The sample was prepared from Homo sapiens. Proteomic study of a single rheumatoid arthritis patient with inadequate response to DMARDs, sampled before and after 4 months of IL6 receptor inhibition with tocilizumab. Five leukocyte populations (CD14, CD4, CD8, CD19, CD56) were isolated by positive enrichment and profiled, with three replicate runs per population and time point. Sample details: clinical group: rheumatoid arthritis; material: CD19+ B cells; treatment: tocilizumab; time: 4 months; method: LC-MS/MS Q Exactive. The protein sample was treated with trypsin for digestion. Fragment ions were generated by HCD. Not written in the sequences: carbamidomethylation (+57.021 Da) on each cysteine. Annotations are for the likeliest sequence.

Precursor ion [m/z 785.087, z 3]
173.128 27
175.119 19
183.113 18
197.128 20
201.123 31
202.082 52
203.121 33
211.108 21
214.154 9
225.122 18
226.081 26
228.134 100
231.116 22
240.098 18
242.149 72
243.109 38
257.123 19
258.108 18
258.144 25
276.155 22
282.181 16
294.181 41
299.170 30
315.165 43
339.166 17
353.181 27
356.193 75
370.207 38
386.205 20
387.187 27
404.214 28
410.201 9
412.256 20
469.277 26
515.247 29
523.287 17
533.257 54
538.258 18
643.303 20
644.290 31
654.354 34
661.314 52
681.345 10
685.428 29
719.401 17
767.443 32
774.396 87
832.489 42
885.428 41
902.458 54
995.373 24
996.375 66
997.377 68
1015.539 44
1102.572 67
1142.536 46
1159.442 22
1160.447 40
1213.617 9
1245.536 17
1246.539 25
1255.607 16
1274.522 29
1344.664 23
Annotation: 276.155 -> y2; 404.214 -> y3; 533.257 -> y4; 661.314 -> y5; 774.396 -> y6; 902.458 -> y7; 1015.539 -> y8; 1102.572 -> y9; 1344.664 -> y11; 228.134 -> b2; 356.193 -> b3; 469.277 -> b4; 654.354 -> b6; 767.443 -> b7; 258.144 -> y2-H2O; 386.205 -> y3-H2O; 387.187 -> y3-NH3; 515.247 -> y4-H2O; 643.303 -> y5-H2O; 644.290 -> y5-NH3; 885.428 -> y7-NH3; 211.108 -> b2-NH3; 339.166 -> b3-NH3; 173.128 -> int SL-CO; 183.113 -> int SL-H2O; 201.123 -> int SL; 214.154 -> int QL-CO; 240.098 -> int QE-H2O; 242.149 -> int QL; 243.109 -> int QN; 257.123 -> int QQ; 258.108 -> int QE; 299.170 -> int LQG; 370.207 -> int QQL; 412.256 -> int LQGL
Candidate sequences:
* VQQLQGLLQNQSLQLQEQEK isolated at M+1 [90%]
Calculated monoisotopic mass: 2351.2445 Da
Protein: TRAF3-interacting JNK-activating modulator (TRAF3IP3, Q9Y228)
Measured neutral mass: 2352.239 Da (M+1 peak)